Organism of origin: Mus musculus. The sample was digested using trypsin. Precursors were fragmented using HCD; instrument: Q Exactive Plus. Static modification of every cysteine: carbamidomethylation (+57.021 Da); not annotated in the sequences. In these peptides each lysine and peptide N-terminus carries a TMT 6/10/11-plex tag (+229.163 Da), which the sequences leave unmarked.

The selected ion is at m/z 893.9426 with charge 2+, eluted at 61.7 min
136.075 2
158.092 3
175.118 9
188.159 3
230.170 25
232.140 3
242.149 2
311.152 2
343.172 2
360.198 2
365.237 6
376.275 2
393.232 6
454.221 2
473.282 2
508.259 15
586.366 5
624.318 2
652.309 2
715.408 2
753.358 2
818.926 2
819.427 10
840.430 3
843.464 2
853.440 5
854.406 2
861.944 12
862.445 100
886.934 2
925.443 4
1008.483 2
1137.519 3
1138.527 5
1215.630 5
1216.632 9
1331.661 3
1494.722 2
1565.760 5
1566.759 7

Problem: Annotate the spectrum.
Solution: {"175.118": "y1 +R", "232.140": "y2 +G", "360.198": "y3 +Q", "473.282": "y4 +L", "586.366": "y5 +I", "715.408": "y6 +E", "862.445": "y7 +M[+15.9949]", "393.232": "b1 +Y", "508.259": "b2 +D", "652.309": "b4 +GS", "753.358": "b5 +T", "854.406": "b6 +T", "925.443": "b7 +A", "158.092": "y1-NH3", "343.172": "y3-NH3", "1215.630": "y12-CH4SO", "1008.483": "b8-CH4SO", "1137.519": "b9-CH4SO", "365.237": "a1", "624.318": "a4", "861.944": "precursor-CH4SO++", "242.149": "int(LQ)", "136.075": "immonium Y", "230.170": "tag ion"}

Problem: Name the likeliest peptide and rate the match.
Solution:
* YDGSTTAM[+15.9949]EILQGR: 99%

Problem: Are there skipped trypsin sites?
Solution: None present.

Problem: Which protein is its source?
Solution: WW domain-containing oxidoreductase (Wwox, Q91WL8), residues 107 to 120.

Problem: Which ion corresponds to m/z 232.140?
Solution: Peak m/z 232.140 -> y2: the last 2 residues (GR), charge 1+.